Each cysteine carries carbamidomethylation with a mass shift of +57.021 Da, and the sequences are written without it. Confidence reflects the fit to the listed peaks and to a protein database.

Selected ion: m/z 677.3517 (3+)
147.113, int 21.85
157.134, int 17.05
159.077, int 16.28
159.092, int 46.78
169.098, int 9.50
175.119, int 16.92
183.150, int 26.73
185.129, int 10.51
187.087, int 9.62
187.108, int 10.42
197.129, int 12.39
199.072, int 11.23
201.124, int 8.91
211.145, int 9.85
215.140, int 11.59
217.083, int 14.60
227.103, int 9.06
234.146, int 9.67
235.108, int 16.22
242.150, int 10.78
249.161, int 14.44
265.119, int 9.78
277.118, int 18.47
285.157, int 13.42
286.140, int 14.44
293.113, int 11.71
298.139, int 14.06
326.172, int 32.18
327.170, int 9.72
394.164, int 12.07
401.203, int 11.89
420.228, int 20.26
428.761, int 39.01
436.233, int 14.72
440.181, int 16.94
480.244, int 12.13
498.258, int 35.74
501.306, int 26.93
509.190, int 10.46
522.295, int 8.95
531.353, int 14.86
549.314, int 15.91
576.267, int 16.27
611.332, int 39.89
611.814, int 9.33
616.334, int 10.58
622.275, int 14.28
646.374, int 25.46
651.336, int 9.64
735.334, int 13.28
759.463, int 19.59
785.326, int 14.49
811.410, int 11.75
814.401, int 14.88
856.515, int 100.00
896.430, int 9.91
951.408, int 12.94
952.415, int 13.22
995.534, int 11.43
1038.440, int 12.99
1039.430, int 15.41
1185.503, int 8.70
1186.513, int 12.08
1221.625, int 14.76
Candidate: IYDTEYFEIPLDTAIVK
Chance of being right: 0.90
Modifications: none
Formula: C96H144N18O30
Error: +1.8 ppm
Bonds covered: 7 of 16
Observed mass: 2029.033 Da
Order not shown by the fragments: I1-E5, F7-I9, T13-V16
What each peak is: 147.113 = y1, 249.161 = a2, 326.172 = internal PLD, 394.164 = internal TEY, 401.203 = internal LDTA, 428.761 = y8++, 440.181 = internal EYF, 498.258 = internal PLDTA, 509.190 = internal YDTE, 531.353 = y5, 622.275 = b5, 646.374 = y6, 759.463 = y7, 785.326 = b6, 811.410 = y14-NH3++, 856.515 = y8
Looks chimeric with: NGLVSEIQFSSEDAEWSK (3+), giving 234.146 = y2, 285.157 = b3, 420.228 = y3, 735.334 = y6, 951.408 = y8, 1038.440 = y9, 1185.503 = y10

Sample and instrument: Digestion: trypsin. Spectra were acquired by HCD fragmentation.